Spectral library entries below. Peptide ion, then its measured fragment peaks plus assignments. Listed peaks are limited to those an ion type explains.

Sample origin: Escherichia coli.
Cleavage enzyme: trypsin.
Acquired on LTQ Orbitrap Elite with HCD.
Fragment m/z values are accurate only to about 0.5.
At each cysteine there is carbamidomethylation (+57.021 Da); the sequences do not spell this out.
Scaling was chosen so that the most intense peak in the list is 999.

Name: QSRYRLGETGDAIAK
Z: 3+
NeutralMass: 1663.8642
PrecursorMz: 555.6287
mz_values: [129.10, 147.11, 200.14, 218.15, 402.27, 495.75, 546.26, 549.94, 574.77, 632.28, 667.80, 724.33, 759.85, 769.35]
intensity_values: [389, 513, 108, 504, 78, 35, 33, 137, 43, 999, 887, 713, 438, 80]
assignment: ["y1-H2O", "y1", "y2-H2O", "y2", "y4", "b8++", "b9++", "parent-H2O+++", "b10++", "b11++", "b12++", "b13++", "b14++", "y14++"]
Conf.: secure, 99%